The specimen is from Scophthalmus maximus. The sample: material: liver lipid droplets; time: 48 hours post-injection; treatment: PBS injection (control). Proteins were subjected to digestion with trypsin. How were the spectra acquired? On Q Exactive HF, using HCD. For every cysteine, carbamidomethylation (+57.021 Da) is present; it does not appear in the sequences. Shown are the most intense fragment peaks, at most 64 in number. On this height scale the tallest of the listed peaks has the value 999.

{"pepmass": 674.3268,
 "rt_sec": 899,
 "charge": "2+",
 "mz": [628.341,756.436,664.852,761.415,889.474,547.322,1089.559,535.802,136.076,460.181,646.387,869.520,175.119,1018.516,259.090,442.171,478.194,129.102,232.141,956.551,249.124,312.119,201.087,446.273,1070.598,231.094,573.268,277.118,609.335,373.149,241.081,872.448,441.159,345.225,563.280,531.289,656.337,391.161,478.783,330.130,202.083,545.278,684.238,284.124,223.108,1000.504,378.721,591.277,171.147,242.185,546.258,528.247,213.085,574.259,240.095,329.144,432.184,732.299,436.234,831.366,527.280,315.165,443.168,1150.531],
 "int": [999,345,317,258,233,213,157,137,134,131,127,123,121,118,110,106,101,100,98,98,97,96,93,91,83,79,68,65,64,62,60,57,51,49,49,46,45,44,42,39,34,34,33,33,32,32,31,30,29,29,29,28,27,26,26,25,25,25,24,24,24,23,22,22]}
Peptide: EEAEQDVTTLGR [very strong]
Chemical formula: C54H90N16O24 | Calculated monoisotopic mass: 1346.6314 Da | Bond coverage: 10 of 11 | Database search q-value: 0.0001 | Precursor neutral mass: 1346.639 Da
Interpreted peaks: y(7) 761.415 | y(8) 889.474 | y(5) 547.322 | y(10) 1089.559 | y(6) 646.387 | y(1) 175.119 | y(9) 1018.516 | b(2) 259.090 | y(2) 232.141 | b(3)-H2O 312.119 | y(4) 446.273 | a(2) 231.094 | b(2)-H2O 241.081 | y(8)-NH3 872.448 | b(4)-H2O 441.159 | y(3) 345.225 | b(3) 330.130 | y(10)++ 545.278 | y(9)-H2O 1000.504 | internal-AEQ 329.144 | y(8)-H2O++ 436.234
Probable co-eluting peptide: EFNSLKPGAVER (2+), giving b(2) 277.118 | b(3) 391.161 | b(4) 478.194 | y(5) 531.289 | b(5) 591.277 | y(6) 628.341 | y(7) 756.436 | y(8) 869.520 | y(9) 956.551 | y(10) 1070.598